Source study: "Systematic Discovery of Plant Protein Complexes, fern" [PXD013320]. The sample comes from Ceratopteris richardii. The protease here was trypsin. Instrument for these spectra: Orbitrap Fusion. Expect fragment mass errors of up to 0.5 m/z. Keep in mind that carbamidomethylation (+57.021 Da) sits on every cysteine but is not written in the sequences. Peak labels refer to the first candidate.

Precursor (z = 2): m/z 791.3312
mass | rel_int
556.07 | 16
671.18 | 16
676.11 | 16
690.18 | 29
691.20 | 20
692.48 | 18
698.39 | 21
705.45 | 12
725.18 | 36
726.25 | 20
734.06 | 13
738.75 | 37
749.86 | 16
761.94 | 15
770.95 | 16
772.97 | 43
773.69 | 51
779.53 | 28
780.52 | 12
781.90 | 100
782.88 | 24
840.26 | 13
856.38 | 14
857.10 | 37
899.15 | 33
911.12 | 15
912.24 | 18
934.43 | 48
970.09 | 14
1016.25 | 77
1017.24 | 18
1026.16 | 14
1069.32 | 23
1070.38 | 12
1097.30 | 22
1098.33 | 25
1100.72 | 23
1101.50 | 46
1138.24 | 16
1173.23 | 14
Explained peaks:
m/z 556.07: y5
m/z 671.18: y6 +D
m/z 857.10: y8 +DA
m/z 970.09: y9 +I
m/z 1069.32: y10 +V
m/z 725.18: b8
m/z 840.26: b9 +D
m/z 911.12: b10 +A
m/z 1026.16: b11 +D
m/z 1173.23: b12 +F
m/z 781.90: prec-H2O(2+)
m/z 726.25: b8 iso1
m/z 1070.38: y10 iso1
Leading candidate: APGGDDVIDADFTDSS
Confidence: good
Elemental formula: C65H96N16O30; Monoisotopic mass: 1580.6478 Da; Mass error: +0.0 ppm; Intensity explained: 32%; Cleavages seen: 7 of 15; Protein match: Uncharacterized protein (KP509_36G024300, A0A8T2QBC0); Protein positions: 701-716; Taxon: Ceratopteris richardii; Order not fixed by the main ion series: A1-D6, T13-S16